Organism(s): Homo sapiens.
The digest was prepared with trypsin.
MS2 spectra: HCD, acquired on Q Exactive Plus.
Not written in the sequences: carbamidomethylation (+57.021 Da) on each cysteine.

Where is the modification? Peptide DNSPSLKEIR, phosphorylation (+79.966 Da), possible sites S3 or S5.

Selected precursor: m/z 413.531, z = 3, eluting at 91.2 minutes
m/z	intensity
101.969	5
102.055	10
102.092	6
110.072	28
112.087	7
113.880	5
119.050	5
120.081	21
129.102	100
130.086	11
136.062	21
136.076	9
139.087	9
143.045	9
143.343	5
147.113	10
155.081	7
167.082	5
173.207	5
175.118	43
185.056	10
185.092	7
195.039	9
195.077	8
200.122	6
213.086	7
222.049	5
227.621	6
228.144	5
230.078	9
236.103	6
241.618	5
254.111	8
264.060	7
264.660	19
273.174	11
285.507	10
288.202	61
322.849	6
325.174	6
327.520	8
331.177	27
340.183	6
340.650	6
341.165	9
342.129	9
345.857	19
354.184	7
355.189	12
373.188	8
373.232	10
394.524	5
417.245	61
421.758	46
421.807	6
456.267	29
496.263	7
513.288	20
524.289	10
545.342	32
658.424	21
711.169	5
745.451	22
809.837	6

The fragment evidence, y6^2+ at 373.232, y7^2+ at 421.758 and y6 at 745.451, agrees with S3 but not with S5. S3 is the site: DNS[Phospho]PSLKEIR.

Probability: 0.99
Fragment assignments: {"imm(E)": 102.055, "imm(R-17)": 112.087, "internal PS-18": 167.082, "y1": 175.118, "internal PS": 185.092, "y3-18^2+": 200.122, "b2": 230.078, "y4-17^2+": 264.660, "y4^2+": 273.174, "y2": 288.202, "y6^2+": 373.232, "y3": 417.245, "y7^2+": 421.758, "y8-98^2+": 456.267, "y9-98^2+": 513.288, "y4": 545.342, "y5": 658.424, "y6": 745.451}